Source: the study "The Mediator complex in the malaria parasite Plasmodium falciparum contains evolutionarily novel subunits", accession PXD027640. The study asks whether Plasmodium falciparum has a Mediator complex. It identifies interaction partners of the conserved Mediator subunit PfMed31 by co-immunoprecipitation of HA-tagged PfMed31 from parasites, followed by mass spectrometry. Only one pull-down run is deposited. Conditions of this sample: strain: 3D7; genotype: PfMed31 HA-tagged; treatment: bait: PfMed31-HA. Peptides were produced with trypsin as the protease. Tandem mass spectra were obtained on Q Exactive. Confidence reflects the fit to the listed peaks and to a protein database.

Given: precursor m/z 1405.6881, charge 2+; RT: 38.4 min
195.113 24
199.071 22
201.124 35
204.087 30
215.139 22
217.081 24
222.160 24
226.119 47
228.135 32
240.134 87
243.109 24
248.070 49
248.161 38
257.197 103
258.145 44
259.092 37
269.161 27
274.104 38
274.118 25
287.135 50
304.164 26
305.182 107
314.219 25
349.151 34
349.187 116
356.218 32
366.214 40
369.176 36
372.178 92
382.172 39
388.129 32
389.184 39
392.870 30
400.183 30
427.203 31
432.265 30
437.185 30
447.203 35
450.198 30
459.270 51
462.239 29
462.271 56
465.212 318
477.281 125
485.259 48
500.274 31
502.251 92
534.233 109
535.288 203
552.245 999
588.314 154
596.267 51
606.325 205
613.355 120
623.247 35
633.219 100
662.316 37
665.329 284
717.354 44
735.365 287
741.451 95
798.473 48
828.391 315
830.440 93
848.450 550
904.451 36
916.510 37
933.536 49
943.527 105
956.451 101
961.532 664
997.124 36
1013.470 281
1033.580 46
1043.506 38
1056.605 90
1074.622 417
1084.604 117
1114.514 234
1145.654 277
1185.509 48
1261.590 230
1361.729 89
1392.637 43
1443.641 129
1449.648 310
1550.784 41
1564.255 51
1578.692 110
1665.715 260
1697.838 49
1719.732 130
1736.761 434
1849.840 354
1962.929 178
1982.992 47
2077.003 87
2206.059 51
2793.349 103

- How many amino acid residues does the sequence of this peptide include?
  Peptide length = 25 residues.

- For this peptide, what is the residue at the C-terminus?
  K = lysine.

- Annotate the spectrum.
  y2	248.161
y3	305.182
y4	465.212
y5	552.245
y6	665.329
y7	828.391
y8	956.451
y9	1013.470
y10	1114.514
y11	1261.590
y12	1392.637
y13	1449.648
y14	1578.692
y15	1665.715
y16	1736.761
y17	1849.840
y18	1962.929
b3	349.187
b4	477.281
b5	606.325
b6	735.365
b7	848.450
b8	961.532
b9	1074.622
b10	1145.654
b12	1361.729
b18	1982.992
y4-18	447.203
y5-18	534.233
y16-17	1719.732
b4-18	459.270
b5-18	588.314
b6-18	717.354
b7-18	830.440
b8-18	943.527
b9-18	1056.605
a8	933.536
int SE-18	199.071
int IS	201.124
int SE	217.081
int KE-18	240.134
int SC(cam)	248.070
int KK	257.197
int KE	258.145
int EE	259.092
int SEG	274.104
int TGQ	287.135
int GKK	314.219
int GQY	349.151
int ELI	356.218
int EEL	372.178
int GMFT	437.185
int TGQY	450.198
int EELI	485.259
int KEEL	500.274

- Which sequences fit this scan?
  1) YGKKEELIIASEGMFTGQYISC(cam)GTK | 99%

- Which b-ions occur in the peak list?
  b3, b4, b5, b6, b7, b8, b9, b10, b12 and b18.